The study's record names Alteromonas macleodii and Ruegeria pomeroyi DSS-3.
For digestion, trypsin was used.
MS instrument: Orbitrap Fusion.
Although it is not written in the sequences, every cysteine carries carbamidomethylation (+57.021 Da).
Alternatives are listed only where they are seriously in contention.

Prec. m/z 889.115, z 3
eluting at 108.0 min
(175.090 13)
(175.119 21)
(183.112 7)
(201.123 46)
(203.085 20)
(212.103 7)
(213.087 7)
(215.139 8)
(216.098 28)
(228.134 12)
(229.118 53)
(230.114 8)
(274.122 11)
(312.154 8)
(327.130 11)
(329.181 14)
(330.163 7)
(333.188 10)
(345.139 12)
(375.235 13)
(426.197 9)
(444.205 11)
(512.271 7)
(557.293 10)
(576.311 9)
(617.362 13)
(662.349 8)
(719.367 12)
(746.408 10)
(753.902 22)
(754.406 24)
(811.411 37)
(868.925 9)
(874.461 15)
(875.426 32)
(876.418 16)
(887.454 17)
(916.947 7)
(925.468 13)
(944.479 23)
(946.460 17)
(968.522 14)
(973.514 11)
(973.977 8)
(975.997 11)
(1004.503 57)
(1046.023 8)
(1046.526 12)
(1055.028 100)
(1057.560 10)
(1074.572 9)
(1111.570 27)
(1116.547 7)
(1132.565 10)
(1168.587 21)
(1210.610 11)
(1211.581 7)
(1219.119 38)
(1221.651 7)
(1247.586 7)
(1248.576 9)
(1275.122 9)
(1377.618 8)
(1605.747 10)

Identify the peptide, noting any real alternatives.
VETNLTGTLDDREFTVQELETVR
Match confidence: firm

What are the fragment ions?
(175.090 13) none
(175.119 21) y1
(183.112 7) none
(201.123 46) a2
(203.085 20) none
(212.103 7) none
(213.087 7) none
(215.139 8) int(LT)
(216.098 28) int(TN)
(228.134 12) int(NL)
(229.118 53) b2
(230.114 8) none
(274.122 11) none
(312.154 8) b3-H2O
(327.130 11) int(ETN-H2O)
(329.181 14) int(TNL)
(330.163 7) b3
(333.188 10) none
(345.139 12) int(ETN)
(375.235 13) y3
(426.197 9) b4-H2O
(444.205 11) b4
(512.271 7) none
(557.293 10) b5
(576.311 9) none
(617.362 13) y5
(662.349 8) none
(719.367 12) none
(746.408 10) y6
(753.902 22) y12^2
(754.406 24) y12^2 M+1
(811.411 37) y13^2
(868.925 9) y14^2
(874.461 15) y7
(875.426 32) none
(876.418 16) none
(887.454 17) none
(916.947 7) y15-NH3^2
(925.468 13) y15^2
(944.479 23) none
(946.460 17) none
(968.522 14) none
(973.514 11) none
(973.977 8) none
(975.997 11) y16^2
(1004.503 57) y17^2
(1046.023 8) y18-H2O^2
(1046.526 12) y18-NH3^2
(1055.028 100) y18^2
(1057.560 10) y9-NH3
(1074.572 9) y9
(1111.570 27) y19^2
(1116.547 7) none
(1132.565 10) none
(1168.587 21) y20^2
(1210.610 11) y21-NH3^2
(1211.581 7) none
(1219.119 38) y21^2
(1221.651 7) y10
(1247.586 7) none
(1248.576 9) none
(1275.122 9) y22-NH3^2
(1377.618 8) none
(1605.747 10) none
Likely interfering peptide: MAASAADVINLDLEDSVAPSDKDSAR, 3+, precursor 887.76. Ions: b2 203.085, b3 274.122, y3 333.188, y5 576.311, y8 875.426, y9 946.460, y11 1132.565, y12 1247.586